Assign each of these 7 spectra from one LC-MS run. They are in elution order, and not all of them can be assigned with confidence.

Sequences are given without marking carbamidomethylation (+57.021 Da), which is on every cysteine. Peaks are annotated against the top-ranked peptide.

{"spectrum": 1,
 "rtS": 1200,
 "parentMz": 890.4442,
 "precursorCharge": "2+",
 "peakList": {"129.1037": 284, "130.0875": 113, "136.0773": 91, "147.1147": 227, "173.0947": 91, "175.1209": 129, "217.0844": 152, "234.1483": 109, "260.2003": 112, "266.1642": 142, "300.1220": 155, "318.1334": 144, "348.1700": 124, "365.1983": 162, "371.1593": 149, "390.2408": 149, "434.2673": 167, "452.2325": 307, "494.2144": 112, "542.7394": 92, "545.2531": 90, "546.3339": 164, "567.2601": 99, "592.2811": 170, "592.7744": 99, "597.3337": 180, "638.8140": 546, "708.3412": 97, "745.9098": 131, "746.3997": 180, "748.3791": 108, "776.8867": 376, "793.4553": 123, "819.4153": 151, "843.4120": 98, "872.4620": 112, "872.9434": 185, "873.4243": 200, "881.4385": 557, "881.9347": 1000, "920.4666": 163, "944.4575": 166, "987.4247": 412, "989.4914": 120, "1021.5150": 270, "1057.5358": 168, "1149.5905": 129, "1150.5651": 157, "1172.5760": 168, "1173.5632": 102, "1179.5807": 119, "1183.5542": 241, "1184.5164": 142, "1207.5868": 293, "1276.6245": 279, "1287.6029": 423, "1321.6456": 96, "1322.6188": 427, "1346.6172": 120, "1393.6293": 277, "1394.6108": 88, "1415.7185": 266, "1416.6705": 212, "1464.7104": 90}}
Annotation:
147.1147 → y1 +K
260.2003 → y2 +L
434.2673 → y4 +SS
597.3337 → y5 +Y
793.4553 → y7 +PV
745.9098 → y13^2+
545.2531 → b4
987.4247 → b8
494.2144 → b8^2+
542.7394 → b9^2+ +P
1183.5542 → b10 +V
592.2811 → b10^2+
1346.6172 → b11 +Y
129.1037 → y1-18
130.0875 → y1-17
881.4385 → parent-18^2+
881.9347 → parent-17^2+
136.0773 → imm Y
Proposed sequence: CEVRPCGQPVYSSLK
Certainty: almost certain

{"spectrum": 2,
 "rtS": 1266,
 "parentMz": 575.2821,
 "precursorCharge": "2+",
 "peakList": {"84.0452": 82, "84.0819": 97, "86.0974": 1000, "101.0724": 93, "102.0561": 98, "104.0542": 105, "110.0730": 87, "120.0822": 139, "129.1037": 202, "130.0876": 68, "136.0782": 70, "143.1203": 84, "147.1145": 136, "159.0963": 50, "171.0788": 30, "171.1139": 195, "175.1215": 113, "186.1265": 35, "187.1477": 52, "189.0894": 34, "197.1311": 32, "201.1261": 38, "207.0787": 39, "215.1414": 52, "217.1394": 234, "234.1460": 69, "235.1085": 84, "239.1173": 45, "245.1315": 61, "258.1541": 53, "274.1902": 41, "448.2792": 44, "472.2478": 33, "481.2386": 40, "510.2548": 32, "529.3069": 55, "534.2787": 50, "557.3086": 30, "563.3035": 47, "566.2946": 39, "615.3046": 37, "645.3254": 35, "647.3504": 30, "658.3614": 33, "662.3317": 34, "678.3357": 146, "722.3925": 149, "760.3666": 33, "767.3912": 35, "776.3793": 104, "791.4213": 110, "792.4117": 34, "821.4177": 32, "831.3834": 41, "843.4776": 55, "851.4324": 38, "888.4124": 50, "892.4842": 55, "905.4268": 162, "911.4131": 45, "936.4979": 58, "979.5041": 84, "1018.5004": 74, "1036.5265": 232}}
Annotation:
175.1215 → y1 +R
274.1902 → y2 +V
534.2787 → y4 +ME
662.3317 → y5 +Q
776.3793 → y6 +N
905.4268 → y7 +E
1018.5004 → y8 +L
245.1315 → b2 +ML
888.4124 → y7-17
217.1394 → a2
84.0452 → imm E-18
86.0974 → imm L/I
101.0724 → imm Q
102.0561 → imm E
104.0542 → imm M
Proposed sequence: MLENQMEVR
Certainty: highly likely

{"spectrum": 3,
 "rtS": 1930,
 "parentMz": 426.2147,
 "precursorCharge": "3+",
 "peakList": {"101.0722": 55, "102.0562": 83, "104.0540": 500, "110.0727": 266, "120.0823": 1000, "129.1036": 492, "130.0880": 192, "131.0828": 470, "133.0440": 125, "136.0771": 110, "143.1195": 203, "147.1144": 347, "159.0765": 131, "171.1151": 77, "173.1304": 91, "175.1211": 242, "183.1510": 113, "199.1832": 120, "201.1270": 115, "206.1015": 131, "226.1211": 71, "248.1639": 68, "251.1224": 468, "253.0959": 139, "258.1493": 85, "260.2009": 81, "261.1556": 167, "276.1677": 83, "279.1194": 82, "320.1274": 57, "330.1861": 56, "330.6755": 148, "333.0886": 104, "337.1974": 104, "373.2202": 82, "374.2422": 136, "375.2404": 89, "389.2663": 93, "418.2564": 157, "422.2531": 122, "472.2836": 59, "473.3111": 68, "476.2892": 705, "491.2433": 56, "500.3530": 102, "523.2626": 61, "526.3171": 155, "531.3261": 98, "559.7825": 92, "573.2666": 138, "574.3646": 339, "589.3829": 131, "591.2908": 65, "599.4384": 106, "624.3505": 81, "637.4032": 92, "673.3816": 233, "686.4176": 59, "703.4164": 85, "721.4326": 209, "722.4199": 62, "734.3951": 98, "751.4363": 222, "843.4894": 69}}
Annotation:
175.1211 → y1 +R
276.1677 → y2 +T
526.3171 → y4 +HL
673.3816 → y5 +F
337.1974 → y5^2+
843.4894 → y7 +GI
422.2531 → y7^2+
559.7825 → y9^2+ +CD
159.0765 → b2 +SA
131.0828 → a2
333.0886 → CDG internal
110.0727 → imm H
120.0823 → imm F
133.0440 → imm C(cam)
Proposed sequence: SACDGIFHLTR
Certainty: more likely than not

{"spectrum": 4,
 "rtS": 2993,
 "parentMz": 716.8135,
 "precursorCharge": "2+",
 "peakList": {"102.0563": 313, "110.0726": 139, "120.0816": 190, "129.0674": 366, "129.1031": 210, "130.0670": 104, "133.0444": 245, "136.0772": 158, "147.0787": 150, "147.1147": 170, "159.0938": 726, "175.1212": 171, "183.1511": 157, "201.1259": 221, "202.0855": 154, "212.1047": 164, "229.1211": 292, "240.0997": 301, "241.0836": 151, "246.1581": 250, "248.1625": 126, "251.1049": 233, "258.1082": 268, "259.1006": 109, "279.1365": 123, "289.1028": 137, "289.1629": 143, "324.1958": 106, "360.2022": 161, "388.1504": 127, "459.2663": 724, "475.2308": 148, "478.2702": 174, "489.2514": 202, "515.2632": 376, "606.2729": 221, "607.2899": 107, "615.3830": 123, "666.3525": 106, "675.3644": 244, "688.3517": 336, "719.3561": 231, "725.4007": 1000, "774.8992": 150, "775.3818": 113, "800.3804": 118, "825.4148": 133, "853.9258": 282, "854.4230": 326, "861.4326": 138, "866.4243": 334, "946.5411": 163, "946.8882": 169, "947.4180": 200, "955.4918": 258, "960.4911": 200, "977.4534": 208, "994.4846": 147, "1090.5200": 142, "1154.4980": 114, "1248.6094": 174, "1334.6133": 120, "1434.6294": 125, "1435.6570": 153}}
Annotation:
175.1212 → y1 +R
360.2022 → y3 +QG
475.2308 → y4 +D
606.2729 → y5 +M
719.3561 → y6 +L
866.4243 → y7 +F
994.4846 → y8 +Q
977.4534 → y8-17
251.1049 → a2
120.0816 → imm F
133.0444 → imm C(cam)
136.0772 → imm Y
Proposed sequence: DYCQFLMDQGR
Certainty: almost certain

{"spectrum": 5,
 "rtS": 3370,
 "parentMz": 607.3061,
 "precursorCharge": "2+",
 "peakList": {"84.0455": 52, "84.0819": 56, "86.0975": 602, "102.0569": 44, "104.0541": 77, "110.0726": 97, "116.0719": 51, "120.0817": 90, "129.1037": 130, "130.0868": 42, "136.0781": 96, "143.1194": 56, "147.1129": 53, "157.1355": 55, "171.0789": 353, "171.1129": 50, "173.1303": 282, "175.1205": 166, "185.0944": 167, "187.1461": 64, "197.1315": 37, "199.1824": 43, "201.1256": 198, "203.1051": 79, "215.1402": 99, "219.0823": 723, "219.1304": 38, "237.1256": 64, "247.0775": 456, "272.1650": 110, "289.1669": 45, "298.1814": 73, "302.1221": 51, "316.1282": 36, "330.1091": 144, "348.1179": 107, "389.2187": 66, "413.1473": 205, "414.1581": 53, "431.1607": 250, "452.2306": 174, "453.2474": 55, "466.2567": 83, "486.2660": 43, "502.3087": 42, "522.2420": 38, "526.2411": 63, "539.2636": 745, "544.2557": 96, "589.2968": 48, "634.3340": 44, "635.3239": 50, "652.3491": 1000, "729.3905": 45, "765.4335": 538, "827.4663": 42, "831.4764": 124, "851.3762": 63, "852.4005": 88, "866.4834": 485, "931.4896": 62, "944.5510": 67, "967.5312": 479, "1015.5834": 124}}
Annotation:
175.1205 → y1 +R
289.1669 → y2 +N
452.2306 → y3 +Y
539.2636 → y4 +S
652.3491 → y5 +L
765.4335 → y6 +L
866.4834 → y7 +T
967.5312 → y8 +T
247.0775 → b2 +DM
522.2420 → y4-17
634.3340 → y5-18
635.3239 → y5-17
431.1607 → b4-18
219.0823 → a2
173.1303 → LS-28 internal
185.0944 → TT-18 internal
187.1461 → TL-28 internal
197.1315 → TL-18 internal
201.1256 → LS internal
203.1051 → TT internal
215.1402 → TL internal
86.0975 → imm L/I
104.0541 → imm M
136.0781 → imm Y
Proposed sequence: DMTTLLSYNR
Certainty: almost certain

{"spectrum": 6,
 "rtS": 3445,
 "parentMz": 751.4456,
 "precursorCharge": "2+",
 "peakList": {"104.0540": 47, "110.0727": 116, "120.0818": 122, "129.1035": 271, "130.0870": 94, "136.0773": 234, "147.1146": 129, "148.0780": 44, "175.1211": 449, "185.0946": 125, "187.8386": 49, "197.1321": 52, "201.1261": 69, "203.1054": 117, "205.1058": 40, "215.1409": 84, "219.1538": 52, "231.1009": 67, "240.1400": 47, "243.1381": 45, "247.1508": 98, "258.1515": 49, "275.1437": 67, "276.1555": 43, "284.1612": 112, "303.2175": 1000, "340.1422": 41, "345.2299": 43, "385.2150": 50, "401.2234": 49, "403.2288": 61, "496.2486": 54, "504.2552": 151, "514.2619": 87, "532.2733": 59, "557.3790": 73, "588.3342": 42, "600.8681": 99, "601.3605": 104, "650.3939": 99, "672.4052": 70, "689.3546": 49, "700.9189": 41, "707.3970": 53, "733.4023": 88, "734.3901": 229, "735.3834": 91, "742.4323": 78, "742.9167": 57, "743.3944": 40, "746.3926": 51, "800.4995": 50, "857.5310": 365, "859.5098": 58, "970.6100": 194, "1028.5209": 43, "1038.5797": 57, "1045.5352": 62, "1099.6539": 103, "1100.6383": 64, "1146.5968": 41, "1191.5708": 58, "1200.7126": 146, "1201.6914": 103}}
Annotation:
175.1211 → y1 +R
345.2299 → y3 +GL
557.3790 → y5 +VI
672.4052 → y6 +D
800.4995 → y7 +K
857.5310 → y8 +G
970.6100 → y9 +I
1099.6539 → y10 +E
1200.7126 → y11 +T
600.8681 → y11^2+
650.3939 → y12^2+ +V
700.9189 → y13^2+ +T
203.1054 → b2 +TT
403.2288 → b4 +VT
532.2733 → b5 +E
185.0946 → b2-18
284.1612 → b3-18
385.2150 → b4-18
514.2619 → b5-18
742.4323 → parent-18^2+
742.9167 → parent-17^2+
Proposed sequence: TTVTEIGKDVIGLR
Certainty: almost certain

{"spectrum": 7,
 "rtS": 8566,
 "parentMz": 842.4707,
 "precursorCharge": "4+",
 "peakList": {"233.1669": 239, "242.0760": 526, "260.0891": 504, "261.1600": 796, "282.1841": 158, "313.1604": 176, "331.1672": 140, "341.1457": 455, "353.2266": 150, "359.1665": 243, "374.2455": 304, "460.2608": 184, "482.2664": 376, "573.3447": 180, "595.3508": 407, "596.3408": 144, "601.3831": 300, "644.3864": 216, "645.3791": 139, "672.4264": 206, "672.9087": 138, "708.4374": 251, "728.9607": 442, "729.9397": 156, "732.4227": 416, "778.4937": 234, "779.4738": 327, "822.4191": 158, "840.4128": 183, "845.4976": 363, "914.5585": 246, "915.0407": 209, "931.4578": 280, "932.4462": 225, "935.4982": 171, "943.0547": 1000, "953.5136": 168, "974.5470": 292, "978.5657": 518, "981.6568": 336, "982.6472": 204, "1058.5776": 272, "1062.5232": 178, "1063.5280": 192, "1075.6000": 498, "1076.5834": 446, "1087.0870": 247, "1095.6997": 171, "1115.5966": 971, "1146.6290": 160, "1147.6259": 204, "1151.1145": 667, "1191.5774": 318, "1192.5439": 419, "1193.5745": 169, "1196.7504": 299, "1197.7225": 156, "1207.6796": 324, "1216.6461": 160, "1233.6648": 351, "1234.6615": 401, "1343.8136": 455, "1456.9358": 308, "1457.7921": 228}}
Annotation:
981.6568 → y8
1095.6997 → y9 +N
1196.7504 → y10 +T
1343.8136 → y11 +F
728.9607 → y12^2+ +I
778.4937 → y13^2+ +V
914.5585 → y16^2+ +GSQ
943.0547 → y17^2+ +G
978.5657 → y18^2+ +A
1058.5776 → y19^2+ +C
1087.0870 → y20^2+ +G
1115.5966 → y21^2+ +G
1151.1145 → y22^2+ +A
1207.6796 → y23^2+ +L
260.0891 → b3 +DGS
840.4128 → b9
953.5136 → b10 +I
242.0760 → b3-18
341.1457 → b4-18
822.4191 → b9-18
935.4982 → b10-18
1233.6648 → b14-18
233.1669 → IF-28 internal
261.1600 → IF internal
282.1841 → PLA internal
482.2664 → PLAAE internal
595.3508 → PLAAEI internal
1234.6615 → b14-18 isotope
Proposed sequence: DGSVPLAAEILAGGCAGGSQVIFTNPLEIVK(+14.02)IR
Certainty: less likely

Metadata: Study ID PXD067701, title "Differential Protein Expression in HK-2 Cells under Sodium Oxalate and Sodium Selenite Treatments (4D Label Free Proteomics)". organism=Homo sapiens. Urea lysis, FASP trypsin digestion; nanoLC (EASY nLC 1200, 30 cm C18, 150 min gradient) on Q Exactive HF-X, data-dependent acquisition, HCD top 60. Sample conditions: strain: HK-2; material: cells. The digest was prepared with trypsin. Precursors were fragmented using HCD.